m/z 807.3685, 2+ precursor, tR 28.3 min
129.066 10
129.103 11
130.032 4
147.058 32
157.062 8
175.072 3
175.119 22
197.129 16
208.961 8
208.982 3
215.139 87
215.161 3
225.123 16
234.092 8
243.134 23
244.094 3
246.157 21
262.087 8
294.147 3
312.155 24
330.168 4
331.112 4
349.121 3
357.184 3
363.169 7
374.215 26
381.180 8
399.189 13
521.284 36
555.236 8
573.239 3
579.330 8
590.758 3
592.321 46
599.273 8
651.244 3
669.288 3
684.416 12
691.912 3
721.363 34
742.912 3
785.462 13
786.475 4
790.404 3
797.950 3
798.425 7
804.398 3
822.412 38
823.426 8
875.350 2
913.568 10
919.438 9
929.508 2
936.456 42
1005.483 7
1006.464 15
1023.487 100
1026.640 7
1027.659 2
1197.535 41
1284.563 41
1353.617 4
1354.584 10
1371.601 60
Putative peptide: EISSC[+71.0371]SNTEAFQAR, 0.90
Chemical formula: C65H104N20O26S
Calculated mass: 1612.7151 Da
Intensity explained: 77%
Bonds covered: 12 of 13
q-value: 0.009
Observed mass: 1612.722 Da
Peak assignments:
internal SS-H2O: 157.06
internal SS: 175.07
y1: 175.12
a2: 215.14
b2-H2O: 225.12
internal SC[+71.0371]-CO: 234.09
b2: 243.13
y2: 246.16
internal SC[+71.0371]: 262.09
b3-H2O: 312.16
b3: 330.17
internal SSC[+71.0371]: 349.12
y3: 374.22
b4-H2O: 399.19
y4: 521.28
b5-H2O: 573.24
y10-NH3^2+: 590.76
y5: 592.32
y10^2+: 599.27
y6: 721.36
y7-H2O: 804.40
y7: 822.41
b8-H2O: 875.35
y8: 936.46
y9-H2O: 1005.48
y9-NH3: 1006.46
y9: 1023.49
y10: 1197.54
y11: 1284.56
y12-NH3: 1354.58
y12: 1371.60

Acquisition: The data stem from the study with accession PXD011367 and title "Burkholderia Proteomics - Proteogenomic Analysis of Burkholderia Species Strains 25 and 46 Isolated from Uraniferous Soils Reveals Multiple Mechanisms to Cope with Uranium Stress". Species sampled: Burkholderia sp. H5.7(2011). Protease for the digest: trypsin. The instrument in this experiment was Q Exactive.